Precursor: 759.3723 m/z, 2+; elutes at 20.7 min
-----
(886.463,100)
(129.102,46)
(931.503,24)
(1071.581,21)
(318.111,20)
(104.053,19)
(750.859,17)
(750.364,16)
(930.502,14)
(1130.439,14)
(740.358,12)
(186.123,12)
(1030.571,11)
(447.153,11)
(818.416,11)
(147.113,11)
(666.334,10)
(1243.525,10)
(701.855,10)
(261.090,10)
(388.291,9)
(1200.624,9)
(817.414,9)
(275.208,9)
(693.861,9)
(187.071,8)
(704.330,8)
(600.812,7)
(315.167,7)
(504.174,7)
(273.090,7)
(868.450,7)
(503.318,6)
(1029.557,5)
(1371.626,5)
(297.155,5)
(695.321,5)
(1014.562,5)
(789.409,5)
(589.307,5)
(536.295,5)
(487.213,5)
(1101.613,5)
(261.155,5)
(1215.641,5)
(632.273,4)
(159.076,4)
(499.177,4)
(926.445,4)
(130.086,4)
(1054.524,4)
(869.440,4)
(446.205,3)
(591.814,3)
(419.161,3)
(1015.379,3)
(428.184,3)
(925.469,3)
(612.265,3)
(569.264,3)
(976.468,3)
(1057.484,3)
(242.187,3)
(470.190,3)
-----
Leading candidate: DAMEGKPGNDDLKK
Estimated confidence: 0.99
Chemical formula: C62H104N18O24S
Theoretical neutral mass: 1516.7192 Da
Matched intensity: 73%
From protein: PA14 domain-containing protein (Amuc_1246, B2URI6)
Species: Akkermansia muciniphila
Termini: one end was not made by the enzyme
Labelled peaks: immonium M at 104.053; y1-H2O at 129.102; y1-NH3 at 130.086; y1 at 147.113; a2 at 159.076; GK internal at 186.123; b2 at 187.071; LK internal at 242.187; ME internal at 261.090; y2 at 275.208; EGK-H2O internal at 297.155; EGK internal at 315.167; b3 at 318.111; y3 at 388.291; a4 at 419.161; MEGK internal at 446.205; b4 at 447.153; PGNDD internal at 499.177; y4 at 503.318; b5 at 504.174; y10++ at 536.295; y11-H2O++ at 591.814; y11++ at 600.812; PGNDDL internal at 612.265; b6 at 632.273; y12++ at 666.334; y13++ at 701.855; precursor-H2O++ at 750.364; precursor-NH3++ at 750.859; y7 at 789.409; y8-H2O at 868.450; y8-NH3 at 869.440; y8 at 886.463; y9 at 1014.562; y10 at 1071.581; b11 at 1130.439; y11 at 1200.624; b12 at 1243.525; b13 at 1371.626

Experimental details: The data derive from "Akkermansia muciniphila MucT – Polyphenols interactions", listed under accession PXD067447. The origin of the sample is Akkermansia muciniphila ATCC BAA-835. The sample: strain: MucT (ATCC BAA-835); material: cells; medium: basal medium; treatment: vehicle control; time: 12 h. Peptides were generated by digestion with trypsin. Acquisition: HCD on Orbitrap Exploris 480.